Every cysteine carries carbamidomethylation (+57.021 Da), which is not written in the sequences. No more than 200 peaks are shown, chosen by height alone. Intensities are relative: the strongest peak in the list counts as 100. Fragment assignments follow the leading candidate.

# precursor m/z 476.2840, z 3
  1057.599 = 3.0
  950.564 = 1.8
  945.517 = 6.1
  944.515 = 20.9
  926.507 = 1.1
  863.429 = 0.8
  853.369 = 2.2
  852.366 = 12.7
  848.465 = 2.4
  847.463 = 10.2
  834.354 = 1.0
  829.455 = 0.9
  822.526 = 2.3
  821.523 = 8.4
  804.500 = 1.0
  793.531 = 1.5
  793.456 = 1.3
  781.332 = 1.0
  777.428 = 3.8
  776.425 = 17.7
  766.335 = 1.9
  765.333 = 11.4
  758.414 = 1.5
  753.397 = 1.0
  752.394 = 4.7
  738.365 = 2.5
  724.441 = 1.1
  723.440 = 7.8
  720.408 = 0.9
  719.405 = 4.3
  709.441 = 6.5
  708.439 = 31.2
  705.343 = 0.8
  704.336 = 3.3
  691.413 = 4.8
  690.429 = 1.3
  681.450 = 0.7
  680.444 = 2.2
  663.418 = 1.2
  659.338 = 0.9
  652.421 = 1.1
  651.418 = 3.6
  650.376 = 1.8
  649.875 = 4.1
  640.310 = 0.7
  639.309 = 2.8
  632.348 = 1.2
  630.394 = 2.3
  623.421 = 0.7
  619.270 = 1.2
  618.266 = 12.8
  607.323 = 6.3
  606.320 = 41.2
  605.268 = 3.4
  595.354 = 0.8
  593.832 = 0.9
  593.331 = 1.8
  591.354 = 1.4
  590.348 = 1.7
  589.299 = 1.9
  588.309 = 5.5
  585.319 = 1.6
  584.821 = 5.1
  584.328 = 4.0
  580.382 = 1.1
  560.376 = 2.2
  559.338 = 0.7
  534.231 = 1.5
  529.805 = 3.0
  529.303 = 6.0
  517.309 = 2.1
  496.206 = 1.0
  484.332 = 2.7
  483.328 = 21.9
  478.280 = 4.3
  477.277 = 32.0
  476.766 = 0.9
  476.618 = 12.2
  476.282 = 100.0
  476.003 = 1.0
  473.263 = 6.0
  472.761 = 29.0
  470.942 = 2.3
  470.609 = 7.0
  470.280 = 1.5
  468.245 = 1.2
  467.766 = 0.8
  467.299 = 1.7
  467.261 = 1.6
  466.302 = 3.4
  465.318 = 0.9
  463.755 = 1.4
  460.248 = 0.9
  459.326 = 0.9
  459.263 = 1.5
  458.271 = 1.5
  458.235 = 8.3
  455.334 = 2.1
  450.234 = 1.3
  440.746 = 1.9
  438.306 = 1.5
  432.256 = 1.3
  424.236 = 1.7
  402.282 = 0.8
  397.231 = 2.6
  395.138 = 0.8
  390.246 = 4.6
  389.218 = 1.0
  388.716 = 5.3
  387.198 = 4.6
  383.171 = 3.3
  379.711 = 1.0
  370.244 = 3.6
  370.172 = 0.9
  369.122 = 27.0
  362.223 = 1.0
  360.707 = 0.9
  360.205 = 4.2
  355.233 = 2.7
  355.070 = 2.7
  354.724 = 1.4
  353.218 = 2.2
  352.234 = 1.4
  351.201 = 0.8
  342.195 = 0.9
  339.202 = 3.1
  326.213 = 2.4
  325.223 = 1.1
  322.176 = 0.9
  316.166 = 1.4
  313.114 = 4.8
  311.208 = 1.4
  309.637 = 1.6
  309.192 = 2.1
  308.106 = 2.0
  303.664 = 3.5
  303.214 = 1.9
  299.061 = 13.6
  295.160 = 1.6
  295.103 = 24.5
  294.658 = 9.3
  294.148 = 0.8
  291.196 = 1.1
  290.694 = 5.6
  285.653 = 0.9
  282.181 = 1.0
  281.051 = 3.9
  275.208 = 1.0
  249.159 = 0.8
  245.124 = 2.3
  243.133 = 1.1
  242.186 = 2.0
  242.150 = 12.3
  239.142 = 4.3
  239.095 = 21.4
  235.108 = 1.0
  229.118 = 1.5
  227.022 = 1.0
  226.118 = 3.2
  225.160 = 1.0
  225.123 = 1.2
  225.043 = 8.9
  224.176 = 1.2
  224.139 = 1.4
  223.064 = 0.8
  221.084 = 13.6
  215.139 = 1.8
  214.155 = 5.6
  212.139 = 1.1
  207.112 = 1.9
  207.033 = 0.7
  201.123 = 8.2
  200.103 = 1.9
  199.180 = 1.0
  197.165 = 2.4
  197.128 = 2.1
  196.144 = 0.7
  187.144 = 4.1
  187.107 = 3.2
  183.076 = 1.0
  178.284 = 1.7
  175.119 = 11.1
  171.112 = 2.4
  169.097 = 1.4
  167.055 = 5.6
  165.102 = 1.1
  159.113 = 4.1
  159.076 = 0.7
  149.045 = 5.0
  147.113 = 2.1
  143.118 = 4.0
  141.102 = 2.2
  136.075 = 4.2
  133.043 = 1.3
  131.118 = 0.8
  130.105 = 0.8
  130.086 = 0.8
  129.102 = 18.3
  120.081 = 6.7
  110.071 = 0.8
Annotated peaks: 141.102: int. PA-28, 143.118: int. GL-28, 169.097: int. PA, 171.112: int. GL, 175.119: y_1, 214.155: int. LQ-28, 215.139: int. LE-28, 224.176: b_2-18, 225.123: int. LE-18, 225.160: b_2-17, 226.118: int. PAG, 239.142: y_4^2+, 242.150: int. LQ, 242.186: b_2, 243.133: int. LE, 282.181: b_5-17^2+, 290.694: b_5^2+, 291.196: b_5^2+ isotope, 294.658: y_5-18^2+, 295.160: y_5-18^2+ isotope, 303.214: y_2, 303.664: y_5^2+, 326.213: b_6^2+, 339.202: int. QLP, 351.201: y_6-18^2+, 352.234: b_3-18, 353.218: b_3-17, 354.724: b_7^2+, 355.233: int. LQL, 360.205: y_6^2+, 360.707: y_6^2+ isotope, 370.244: b_3, 379.711: y_7-18^2+, 388.716: y_7^2+, 389.218: y_7^2+ isotope, 390.246: y_3, 424.236: y_8^2+, 455.334: a_4, 459.263: y_4-18, 460.248: y_4-17, 463.755: y_9-18^2+, 465.318: b_4-18, 466.302: b_4-17, 468.245: int. PAGLE, 470.280: precursor-18^3+, 470.609: precursor-17^3+, 470.942: precursor-17^3+ isotope, 472.761: y_9^2+, 473.263: y_9^2+ isotope, 476.282: precursor^3+, 476.618: precursor^3+ isotope, 483.328: b_4, 484.332: b_4 isotope, 529.303: y_10^2+, 529.805: y_10^2+ isotope, 580.382: b_5, 584.328: y_11-18^2+, 584.821: y_11-17^2+, 585.319: y_11-17^2+ isotope, 588.309: y_5-18, 589.299: y_5-17, 593.331: y_11^2+, 593.832: y_11^2+ isotope, 606.320: y_5, 607.323: y_5 isotope, 623.421: a_6, 649.875: y_12^2+, 650.376: y_12^2+ isotope, 651.418: b_6, 652.421: b_6 isotope, 680.444: a_7, 681.450: a_7 isotope, 690.429: b_7-18, 691.413: b_7-17, 708.439: b_7, 709.441: b_7 isotope, 719.405: y_6, 720.408: y_6 isotope, 758.414: y_7-18, 776.425: y_7, 777.428: y_7 isotope, 793.531: a_8, 804.500: b_8-17, 821.523: b_8, 822.526: b_8 isotope, 829.455: y_8-18, 847.463: y_8, 848.465: y_8 isotope, 926.507: y_9-18, 944.515: y_9, 945.517: y_9 isotope, 950.564: b_9, 1057.599: y_10
Peptide call: KLQLPAGLESSKR (confidence 99%)
Mods: none
Calculated mass: 1425.8304 Da
Mass error: -0.1 ppm
Cleavages seen: 12 of 12
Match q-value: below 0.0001
Neutral mass: 1425.830 Da
Order taken from the database: none

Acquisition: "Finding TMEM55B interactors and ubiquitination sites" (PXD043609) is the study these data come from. This sample is of Homo sapiens origin. Conditions of this sample: strain: U2OS; material: cells; genotype: overexpression of TMEM55B-GFP; extract: GFP immunoprecipitation, gel bands. For digestion, trypsin was used. Mass spectrometer Orbitrap Fusion Lumos, fragmentation HCD.